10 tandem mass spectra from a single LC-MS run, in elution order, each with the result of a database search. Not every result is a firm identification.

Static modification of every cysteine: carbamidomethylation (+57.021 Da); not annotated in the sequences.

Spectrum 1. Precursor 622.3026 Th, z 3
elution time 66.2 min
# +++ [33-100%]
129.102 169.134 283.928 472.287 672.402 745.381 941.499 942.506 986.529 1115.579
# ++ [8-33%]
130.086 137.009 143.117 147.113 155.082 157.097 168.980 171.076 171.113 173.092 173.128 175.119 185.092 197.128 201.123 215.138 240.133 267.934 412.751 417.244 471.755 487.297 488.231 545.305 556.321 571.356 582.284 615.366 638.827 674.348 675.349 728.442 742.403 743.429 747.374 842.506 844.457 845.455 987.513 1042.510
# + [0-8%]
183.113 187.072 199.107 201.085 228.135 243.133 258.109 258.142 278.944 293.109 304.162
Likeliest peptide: unassigned
Some peaks fit a peptide that may have been co-isolated: SPSDSSTASTPVAEQIER (3+, m/z 621.30): y_1 175.119, b_2 185.092, y_2 304.162, y_3 417.244, y_4 545.305, y_5 674.348, y_6 745.381, y_7 844.457, y_8 941.499

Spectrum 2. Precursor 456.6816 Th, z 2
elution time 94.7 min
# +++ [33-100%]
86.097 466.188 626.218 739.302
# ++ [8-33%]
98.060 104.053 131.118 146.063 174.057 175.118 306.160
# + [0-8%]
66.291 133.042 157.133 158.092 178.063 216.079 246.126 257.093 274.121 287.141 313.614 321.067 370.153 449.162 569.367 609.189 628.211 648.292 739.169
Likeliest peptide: unidentified

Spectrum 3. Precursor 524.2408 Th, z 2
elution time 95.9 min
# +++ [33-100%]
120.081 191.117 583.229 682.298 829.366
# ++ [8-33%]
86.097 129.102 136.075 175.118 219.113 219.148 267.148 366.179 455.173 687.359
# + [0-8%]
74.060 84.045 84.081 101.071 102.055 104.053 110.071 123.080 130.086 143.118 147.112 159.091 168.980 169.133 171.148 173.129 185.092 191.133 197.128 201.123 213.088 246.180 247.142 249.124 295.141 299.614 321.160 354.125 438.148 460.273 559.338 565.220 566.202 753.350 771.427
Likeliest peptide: not identified

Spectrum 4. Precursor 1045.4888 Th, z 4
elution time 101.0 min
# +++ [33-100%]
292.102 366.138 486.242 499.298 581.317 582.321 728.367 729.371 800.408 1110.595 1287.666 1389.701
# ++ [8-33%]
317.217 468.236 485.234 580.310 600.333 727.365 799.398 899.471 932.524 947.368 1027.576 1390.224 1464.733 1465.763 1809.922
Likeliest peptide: no peptide assigned

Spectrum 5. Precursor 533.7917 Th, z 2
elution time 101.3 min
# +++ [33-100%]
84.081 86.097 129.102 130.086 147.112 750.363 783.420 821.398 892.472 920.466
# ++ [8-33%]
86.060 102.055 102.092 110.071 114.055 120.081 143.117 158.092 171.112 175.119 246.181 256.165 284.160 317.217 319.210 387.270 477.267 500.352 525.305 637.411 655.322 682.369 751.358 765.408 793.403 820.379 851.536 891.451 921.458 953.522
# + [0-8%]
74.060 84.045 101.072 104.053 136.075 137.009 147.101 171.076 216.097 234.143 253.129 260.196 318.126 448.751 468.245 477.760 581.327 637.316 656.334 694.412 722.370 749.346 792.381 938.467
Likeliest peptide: no confident match

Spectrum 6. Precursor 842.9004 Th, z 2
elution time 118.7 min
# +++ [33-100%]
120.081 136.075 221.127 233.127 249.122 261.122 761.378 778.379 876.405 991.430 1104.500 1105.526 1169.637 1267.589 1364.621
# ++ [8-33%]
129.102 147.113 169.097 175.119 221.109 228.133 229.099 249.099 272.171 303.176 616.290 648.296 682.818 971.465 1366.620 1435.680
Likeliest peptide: no confident match

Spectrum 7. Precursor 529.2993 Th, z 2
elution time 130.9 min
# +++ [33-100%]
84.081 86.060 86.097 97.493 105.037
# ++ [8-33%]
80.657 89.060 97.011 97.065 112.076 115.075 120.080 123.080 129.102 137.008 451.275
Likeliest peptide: not identified

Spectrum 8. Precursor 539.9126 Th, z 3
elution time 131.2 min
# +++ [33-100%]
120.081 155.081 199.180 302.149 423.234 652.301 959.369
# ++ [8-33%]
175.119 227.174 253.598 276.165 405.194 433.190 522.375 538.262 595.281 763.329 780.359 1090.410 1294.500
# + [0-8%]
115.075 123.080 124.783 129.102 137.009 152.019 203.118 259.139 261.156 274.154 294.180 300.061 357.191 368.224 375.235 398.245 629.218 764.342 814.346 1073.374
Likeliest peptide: unidentified

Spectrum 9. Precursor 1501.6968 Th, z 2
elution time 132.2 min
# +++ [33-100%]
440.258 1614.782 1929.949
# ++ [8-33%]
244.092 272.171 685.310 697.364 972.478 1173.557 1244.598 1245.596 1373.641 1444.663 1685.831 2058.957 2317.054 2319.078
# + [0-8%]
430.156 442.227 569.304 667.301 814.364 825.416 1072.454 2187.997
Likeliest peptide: not identified

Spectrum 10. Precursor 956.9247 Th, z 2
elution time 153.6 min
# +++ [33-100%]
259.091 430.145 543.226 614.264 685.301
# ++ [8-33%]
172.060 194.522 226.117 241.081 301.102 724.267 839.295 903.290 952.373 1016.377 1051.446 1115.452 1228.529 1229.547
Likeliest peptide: none found

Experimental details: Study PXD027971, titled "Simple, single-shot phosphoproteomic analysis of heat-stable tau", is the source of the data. Species in the dataset: Macaca mulatta and Rattus norvegicus. Experimental condition: material: dorsolateral prefrontal cortex; time: 19.5 years of age; age group: aged, low tau phosphorylation; extract: heat-stable fraction, total lysate (unenriched). Enzyme used for proteolysis: trypsin. What were the spectra measured on? Q Exactive.